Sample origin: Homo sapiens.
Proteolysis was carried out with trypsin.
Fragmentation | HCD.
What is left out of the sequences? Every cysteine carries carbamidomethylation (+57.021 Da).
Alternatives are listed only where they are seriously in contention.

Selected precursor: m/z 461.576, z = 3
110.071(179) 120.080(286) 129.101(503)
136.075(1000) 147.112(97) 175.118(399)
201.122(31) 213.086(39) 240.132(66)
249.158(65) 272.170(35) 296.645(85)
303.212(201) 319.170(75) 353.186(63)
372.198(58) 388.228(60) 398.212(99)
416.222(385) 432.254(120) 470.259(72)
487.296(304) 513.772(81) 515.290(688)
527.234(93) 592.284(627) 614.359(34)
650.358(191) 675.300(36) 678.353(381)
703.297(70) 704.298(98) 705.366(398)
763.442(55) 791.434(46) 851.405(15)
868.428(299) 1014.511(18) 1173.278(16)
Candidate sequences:
  RGTTVYLCEKR: very high
Modifications: only the fixed ones
Formula: C58H99N19O18S
Calculated monoisotopic mass: 1381.7136 Da
Cleavages seen: 7 of 10
From protein: Exosome complex exonuclease RRP44 (DIS3, Q9Y2L1)
Residues: 526-536
Taxon: Homo sapiens
Observed mass: 1381.706 Da
Order not shown by the fragments: R1-T4
Peak labels: {"175.12": "y1", "303.21": "y2", "432.25": "y3", "592.28": "y4", "296.65": "y4 2+", "705.37": "y5", "353.19": "y5 2+", "868.43": "y6", "416.22": "b4", "515.29": "b5", "678.35": "b6", "791.43": "b7", "851.41": "y6-NH3", "398.21": "b4-H2O", "388.23": "a4", "487.30": "a5", "650.36": "a6", "763.44": "a7", "201.12": "int. TV", "136.08": "immonium Y"}